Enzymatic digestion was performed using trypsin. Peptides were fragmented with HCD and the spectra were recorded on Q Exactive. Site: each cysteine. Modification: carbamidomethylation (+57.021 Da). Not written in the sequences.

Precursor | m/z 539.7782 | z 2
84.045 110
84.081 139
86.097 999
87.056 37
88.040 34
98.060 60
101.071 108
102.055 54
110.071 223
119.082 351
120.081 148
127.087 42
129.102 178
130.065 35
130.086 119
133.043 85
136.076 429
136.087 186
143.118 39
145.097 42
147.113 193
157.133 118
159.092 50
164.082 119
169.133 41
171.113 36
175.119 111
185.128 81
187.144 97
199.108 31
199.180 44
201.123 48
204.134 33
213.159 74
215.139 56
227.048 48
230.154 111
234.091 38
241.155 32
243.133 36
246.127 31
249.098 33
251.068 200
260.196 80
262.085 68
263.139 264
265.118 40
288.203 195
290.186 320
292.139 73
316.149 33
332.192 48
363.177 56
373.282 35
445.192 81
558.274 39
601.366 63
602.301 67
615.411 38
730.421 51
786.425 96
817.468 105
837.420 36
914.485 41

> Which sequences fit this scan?
TCSDLEIIK - 99%

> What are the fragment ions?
{"immonium E-H2O": 84.05, "immonium K-NH3": 84.08, "immonium L/I": 86.10, "immonium D": 88.04, "immonium E": 102.06, "y1-H2O": 129.10, "y1-NH3": 130.09, "immonium C(cam)": 133.04, "y1": 147.11, "a2": 234.09, "y2": 260.20, "b2": 262.09, "internal SDL": 316.15, "y3": 373.28, "internal SDLE": 445.19, "y5": 615.41, "y6": 730.42, "y7": 817.47}

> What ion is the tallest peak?
m/z 86.097, ion immonium L/I, the immonium ion of leucine or isoleucine.

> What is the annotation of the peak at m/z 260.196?
The signal at m/z 260.196 corresponds to y2, namely the last 2 residues (IK), charge 1+.